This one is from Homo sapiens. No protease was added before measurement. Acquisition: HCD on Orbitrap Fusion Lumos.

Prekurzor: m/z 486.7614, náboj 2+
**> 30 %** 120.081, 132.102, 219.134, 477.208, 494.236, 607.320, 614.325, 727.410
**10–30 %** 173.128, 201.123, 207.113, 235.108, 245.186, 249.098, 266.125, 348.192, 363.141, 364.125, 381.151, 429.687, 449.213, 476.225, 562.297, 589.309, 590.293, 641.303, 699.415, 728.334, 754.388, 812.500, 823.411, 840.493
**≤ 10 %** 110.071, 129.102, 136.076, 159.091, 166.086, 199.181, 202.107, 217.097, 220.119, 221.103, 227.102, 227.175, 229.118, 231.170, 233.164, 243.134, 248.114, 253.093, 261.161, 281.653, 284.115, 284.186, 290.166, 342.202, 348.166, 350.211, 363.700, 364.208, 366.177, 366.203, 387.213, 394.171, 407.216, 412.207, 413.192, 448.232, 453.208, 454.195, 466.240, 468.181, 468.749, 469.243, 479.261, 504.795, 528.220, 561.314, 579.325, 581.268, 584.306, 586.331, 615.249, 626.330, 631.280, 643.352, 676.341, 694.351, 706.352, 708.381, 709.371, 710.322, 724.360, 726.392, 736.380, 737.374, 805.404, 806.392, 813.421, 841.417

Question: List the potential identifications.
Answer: {"QHDLIFSL": 0.99}

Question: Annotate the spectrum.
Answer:
y2+	219.13
y1+	132.10
immonium F	120.08
b5+	607.32
b4-NH3+	477.21
b4+	494.24
b3-NH3+	364.13
b6+	754.39
b4-H2O+	476.23
b5-H2O+	589.31
b5-NH3+	590.29
int. FS	235.11
b3+	381.15
y2-H2O+	201.12
b2-NH3+	249.10
y3-H2O+	348.19
b3-H2O+	363.14
b2+	266.13
int. FS-CO	207.11
b7-H2O+	823.41
b6-H2O+	736.38
a5+	579.33
b2-H2O+	248.11
b7+	841.42
int. HD	253.09
a6+	726.39
int. HDLI	479.26
int. HDL	366.18
int. FS-H2O	217.10
int. LI-CO	199.18
y3+	366.20
immonium H	110.07
int. DL	229.12
a4+	466.24
int. DLI	342.20
b7-H2O++	412.21
a7+	813.42
int. LI	227.18
int. IF-CO	233.16
int. IF	261.16

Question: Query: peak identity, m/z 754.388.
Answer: Assignment for m/z 754.388: b6+, i.e. the first 6 residues (QHDLIF), charge 1+.

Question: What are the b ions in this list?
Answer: b2, b3, b4, b5, b6 and b7.